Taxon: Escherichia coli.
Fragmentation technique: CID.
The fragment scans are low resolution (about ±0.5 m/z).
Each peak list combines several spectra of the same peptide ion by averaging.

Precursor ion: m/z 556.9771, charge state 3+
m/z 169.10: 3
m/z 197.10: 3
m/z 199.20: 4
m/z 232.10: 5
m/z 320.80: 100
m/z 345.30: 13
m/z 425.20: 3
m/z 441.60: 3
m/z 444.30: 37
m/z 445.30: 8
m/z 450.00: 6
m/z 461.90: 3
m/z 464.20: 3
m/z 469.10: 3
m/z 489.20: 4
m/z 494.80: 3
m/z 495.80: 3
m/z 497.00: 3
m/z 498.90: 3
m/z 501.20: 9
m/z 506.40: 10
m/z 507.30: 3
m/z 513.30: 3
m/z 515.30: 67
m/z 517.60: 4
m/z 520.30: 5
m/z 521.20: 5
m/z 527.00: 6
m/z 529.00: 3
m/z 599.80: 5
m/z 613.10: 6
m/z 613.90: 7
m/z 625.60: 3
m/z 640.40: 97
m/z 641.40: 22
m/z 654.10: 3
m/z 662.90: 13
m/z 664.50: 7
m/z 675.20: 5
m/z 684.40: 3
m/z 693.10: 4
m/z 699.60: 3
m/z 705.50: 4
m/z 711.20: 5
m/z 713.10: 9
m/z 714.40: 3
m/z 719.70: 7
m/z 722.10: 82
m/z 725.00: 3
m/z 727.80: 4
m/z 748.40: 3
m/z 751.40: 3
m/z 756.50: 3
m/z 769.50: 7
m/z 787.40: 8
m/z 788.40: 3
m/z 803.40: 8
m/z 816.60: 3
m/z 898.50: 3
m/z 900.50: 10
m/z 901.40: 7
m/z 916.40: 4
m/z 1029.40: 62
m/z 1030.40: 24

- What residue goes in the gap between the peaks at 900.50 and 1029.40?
  The difference is 128.90, which corresponds to glutamate (E), residue mass 129.04.

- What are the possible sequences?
  ILKSDDDLEPVVIGR (99%)

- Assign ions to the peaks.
  320.80 y6^2 | 640.40 y6 | 722.10 y13^2 | 515.30 b9^2 | 1029.40 b9 | 444.30 y4 | 1030.40 b9+i | 641.40 y6+i | 662.90 b12^2 | 345.30 y3 | 900.50 b8 | 506.40 b9-H2O^2 | 713.10 y13-H2O^2 | 787.40 b7 | 445.30 y4+i | 769.50 y7 | 901.40 b8+i | 232.10 y2 | 199.20 a2 | 788.40 b7+i

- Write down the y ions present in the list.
  y2, y3, y4, y6, y7 and y13.

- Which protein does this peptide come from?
  Protein ElaA (elaA, P0AEH3), residues 65 to 79.